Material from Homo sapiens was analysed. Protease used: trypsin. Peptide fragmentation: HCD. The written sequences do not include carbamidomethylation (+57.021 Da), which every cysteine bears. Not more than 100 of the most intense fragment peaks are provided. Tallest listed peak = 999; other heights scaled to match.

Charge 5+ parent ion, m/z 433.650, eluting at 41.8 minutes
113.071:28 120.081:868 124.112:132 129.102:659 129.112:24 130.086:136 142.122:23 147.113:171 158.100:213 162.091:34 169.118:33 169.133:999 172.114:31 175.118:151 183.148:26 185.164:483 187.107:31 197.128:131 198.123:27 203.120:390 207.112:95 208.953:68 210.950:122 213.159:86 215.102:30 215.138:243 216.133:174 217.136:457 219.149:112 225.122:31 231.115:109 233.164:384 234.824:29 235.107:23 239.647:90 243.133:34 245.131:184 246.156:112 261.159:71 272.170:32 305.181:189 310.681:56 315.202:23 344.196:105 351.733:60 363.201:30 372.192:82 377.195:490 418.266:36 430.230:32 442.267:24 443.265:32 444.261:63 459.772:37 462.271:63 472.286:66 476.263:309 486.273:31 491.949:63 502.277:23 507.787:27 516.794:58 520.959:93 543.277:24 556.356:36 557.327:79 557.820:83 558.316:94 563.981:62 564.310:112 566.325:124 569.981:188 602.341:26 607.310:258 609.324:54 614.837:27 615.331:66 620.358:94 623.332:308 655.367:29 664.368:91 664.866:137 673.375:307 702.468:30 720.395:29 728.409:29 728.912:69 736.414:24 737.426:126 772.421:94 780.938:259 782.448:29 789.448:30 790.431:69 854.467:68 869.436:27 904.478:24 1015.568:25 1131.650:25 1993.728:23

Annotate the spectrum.
y1+ at 147.113; y3+ at 305.181; y4+ at 418.266; y6+ at 702.468; y6++ at 351.733; y6+++ at 234.824; y9++ at 516.794; y10+ at 1131.650; y10++ at 566.325; y12++ at 673.375; y13++ at 737.426; y13+++ at 491.949; y14++ at 780.938; y14+++ at 520.959; y15++ at 854.467; y15+++ at 569.981; b2+ at 245.131; b3+ at 344.196; b8++ at 459.772; y1-H2O+ at 129.102; y1-NH3+ at 130.086; y9-H2O++ at 507.787; y10-H2O++ at 557.327; y12-H2O++ at 664.368; y12-NH3++ at 664.866; y13-H2O++ at 728.409; y13-NH3++ at 728.912; y14-NH3++ at 772.421; b9-H2O+ at 1015.568; b10-H2O++ at 557.820; b10-NH3++ at 558.316; b11-H2O++ at 614.837; b11-NH3++ at 615.331; a2+ at 217.136; int. SKV at 315.202; int. FSK at 363.201; int. SKVD at 430.230; int. KVDV at 442.267; int. FSKV at 462.271; F immonium at 120.081; R immonium at 129.112

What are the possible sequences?
LMVIFSKVDVNTDRKISAK [secure, 99%]

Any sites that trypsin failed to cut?
After K7, R14 and K15; 3 in total.

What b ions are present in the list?
b2, b3 and b8.

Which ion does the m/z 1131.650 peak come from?
What appears at m/z 1131.650 is y10+, namely the last 10 residues (VNTDRKISAK), charge 1+.

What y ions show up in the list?
y1, y3, y4, y6, y9, y10, y12, y13, y14 and y15.